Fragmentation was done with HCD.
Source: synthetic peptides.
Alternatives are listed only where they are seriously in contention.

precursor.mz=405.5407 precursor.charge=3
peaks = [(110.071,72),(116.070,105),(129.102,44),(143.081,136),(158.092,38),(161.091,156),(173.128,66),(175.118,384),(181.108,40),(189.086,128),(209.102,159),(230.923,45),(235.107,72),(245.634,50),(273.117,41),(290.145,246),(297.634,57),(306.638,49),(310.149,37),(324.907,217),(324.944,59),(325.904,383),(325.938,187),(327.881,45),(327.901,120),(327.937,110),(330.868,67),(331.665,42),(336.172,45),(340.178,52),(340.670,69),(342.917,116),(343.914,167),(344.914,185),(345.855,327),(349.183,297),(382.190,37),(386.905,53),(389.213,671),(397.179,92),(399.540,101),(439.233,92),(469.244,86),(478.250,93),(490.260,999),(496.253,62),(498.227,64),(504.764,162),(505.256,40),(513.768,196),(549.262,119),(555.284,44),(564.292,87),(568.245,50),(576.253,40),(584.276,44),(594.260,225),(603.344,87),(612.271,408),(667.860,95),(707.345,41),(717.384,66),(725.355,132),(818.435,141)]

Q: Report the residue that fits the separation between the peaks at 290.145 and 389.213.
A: Spacing 99.068 -> valine (V), residue mass 99.068.

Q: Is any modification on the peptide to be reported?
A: None.

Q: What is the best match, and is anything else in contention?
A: STAHTNITVDR
Est. probability: 0.99

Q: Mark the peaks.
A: 110.071 -> H immonium; 158.092 -> y(1)-NH3; 161.091 -> a(2); 175.118 -> y(1); 181.108 -> AH-CO internal; 189.086 -> b(2); 209.102 -> AH internal; 245.634 -> y(4)++; 273.117 -> y(2)-NH3; 290.145 -> y(2); 297.634 -> b(6)-H2O++; 306.638 -> b(6)++; 310.149 -> TAH internal; 389.213 -> y(3); 397.179 -> b(4); 399.540 -> p-H2O+++; 469.244 -> y(8)-H2O++; 478.250 -> y(8)++; 490.260 -> y(4); 498.227 -> b(5); 504.764 -> y(9)-H2O++; 505.256 -> y(9)-NH3++; 513.768 -> y(9)++; 555.284 -> y(10)-H2O++; 564.292 -> y(10)++; 584.276 -> a(6); 594.260 -> b(6)-H2O; 603.344 -> y(5); 612.271 -> b(6); 707.345 -> b(7)-H2O; 717.384 -> y(6); 725.355 -> b(7); 818.435 -> y(7)

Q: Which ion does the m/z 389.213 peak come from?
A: The peak at m/z 389.213 comes from y(3), that is, the last 3 residues (VDR), charge 1+.

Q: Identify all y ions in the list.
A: y1, y2, y3, y4, y5, y6, y7, y8, y9 and y10.

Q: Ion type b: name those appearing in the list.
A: b2, b4, b5, b6 and b7.